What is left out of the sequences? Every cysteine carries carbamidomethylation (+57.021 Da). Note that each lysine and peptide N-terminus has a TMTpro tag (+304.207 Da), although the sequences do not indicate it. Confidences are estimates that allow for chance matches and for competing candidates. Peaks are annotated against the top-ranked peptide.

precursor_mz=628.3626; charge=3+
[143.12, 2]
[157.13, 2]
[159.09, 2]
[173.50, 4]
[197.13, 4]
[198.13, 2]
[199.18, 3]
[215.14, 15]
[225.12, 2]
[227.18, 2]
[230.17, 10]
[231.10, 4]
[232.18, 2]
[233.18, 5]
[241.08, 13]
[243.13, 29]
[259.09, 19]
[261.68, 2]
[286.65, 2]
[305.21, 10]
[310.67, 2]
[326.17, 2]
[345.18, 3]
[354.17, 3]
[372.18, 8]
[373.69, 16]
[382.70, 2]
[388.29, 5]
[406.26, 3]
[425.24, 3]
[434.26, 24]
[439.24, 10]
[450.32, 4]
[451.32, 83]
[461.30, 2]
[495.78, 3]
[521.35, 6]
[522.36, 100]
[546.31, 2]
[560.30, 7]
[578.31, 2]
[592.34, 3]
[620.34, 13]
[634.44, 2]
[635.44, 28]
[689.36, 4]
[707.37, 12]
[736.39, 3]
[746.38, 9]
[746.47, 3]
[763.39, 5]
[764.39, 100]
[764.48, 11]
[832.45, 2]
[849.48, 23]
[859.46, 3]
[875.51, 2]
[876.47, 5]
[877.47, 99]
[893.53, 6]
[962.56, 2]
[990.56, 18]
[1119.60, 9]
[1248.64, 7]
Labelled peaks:
y1 +K 451.32
y2 +A 522.36
y2++ 261.68
y3 +L 635.44
y4 +E 764.48
y5 +E 893.53
b1 +E 434.26
b2 +W 620.34
b3 +S 707.37
b4 +G 764.39
b5 +L 877.47
b6 +L 990.56
b7 +E 1119.60
b8 +E 1248.64
y4-H2O 746.47
y5-H2O 875.51
b3-H2O 689.36
b4-H2O 746.38
b5-H2O 859.46
a1 406.26
a2 592.34
a4 736.39
a5 849.48
a6 962.56
LL-CO internal 199.18
LE-CO internal 215.14
LE-H2O internal 225.12
LL internal 227.18
EE-CO internal 231.10
EE-H2O internal 241.08
LE internal 243.13
EE internal 259.09
LEE-H2O internal 354.17
LEE internal 372.18
imm W 159.09
tag ion 305.21
Peptide: EWSGLLEELAK
Confidence: very high, 99%
Formula: C74[13C]14H141N15[15N]4O25
Calculated mass: 1882.0697 Da
Mass error: -2.0 ppm
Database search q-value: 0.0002
Source protein: ATP-dependent 6-phosphofructokinase, platelet type (Pfkp, P47860)
Residues whose order the peaks leave open: none

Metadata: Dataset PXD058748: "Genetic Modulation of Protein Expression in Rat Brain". Sample species: Rattus norvegicus. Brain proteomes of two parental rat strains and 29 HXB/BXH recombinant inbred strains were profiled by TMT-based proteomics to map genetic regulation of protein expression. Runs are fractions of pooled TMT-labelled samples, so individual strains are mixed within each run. The peptides result from digestion with trypsin. Spectra from Orbitrap Fusion, fragmentation method HCD.